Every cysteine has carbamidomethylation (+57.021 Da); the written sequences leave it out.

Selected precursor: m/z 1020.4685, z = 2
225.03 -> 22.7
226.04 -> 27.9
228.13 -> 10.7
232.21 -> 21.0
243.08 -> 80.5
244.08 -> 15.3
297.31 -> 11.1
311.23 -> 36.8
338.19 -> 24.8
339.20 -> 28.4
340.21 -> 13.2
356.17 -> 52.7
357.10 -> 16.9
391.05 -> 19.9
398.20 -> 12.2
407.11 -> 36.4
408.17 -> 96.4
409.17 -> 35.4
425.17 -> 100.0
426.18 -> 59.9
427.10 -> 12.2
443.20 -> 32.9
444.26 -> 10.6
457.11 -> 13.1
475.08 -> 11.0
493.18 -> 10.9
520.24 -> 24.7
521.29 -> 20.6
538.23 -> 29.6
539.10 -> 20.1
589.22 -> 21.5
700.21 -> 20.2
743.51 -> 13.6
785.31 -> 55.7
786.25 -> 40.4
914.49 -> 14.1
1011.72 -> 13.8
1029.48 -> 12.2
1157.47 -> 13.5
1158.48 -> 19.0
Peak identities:
232.21 → y2 +GR
475.08 → y4 +NE
589.22 → y5 +N
785.31 → y7 +PV
914.49 → y8 +E
1157.47 → y10 +EN
243.08 → b2 +QN
356.17 → b3 +L
443.20 → b4 +S
457.11 → y4-18
225.03 → b2-18
226.04 → b2-17
338.19 → b3-18
339.20 → b3-17
425.17 → b4-18
538.23 → b5-18
1011.72 → parent-18^2+
357.10 → b3 isotope
444.26 → b4 isotope
Rank 1: QNLSIPDDENEPVNNEGR (prob. 99%)
Chemical formula: C82H130N26O35 | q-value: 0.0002 | Protein's organism: Bacillus subtilis | Measured neutral mass: 2038.922 Da | Stretches of unproven order: Q1-N2, I5-D8, E9-N10, P12-V13, N15-E16, G17-R18

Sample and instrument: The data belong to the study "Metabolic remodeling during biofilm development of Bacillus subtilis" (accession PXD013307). Sample species: Bacillus subtilis subsp. subtilis NCIB 3610 = ATCC 6051 = DSM 10. Conditions of this sample: strain: NCIB 3610; material: pellicle biofilm cells; time: 32 h. Peptides were generated by digestion with trypsin. Fragmentation used: HCD. Expect fragment mass errors of up to 0.5 m/z.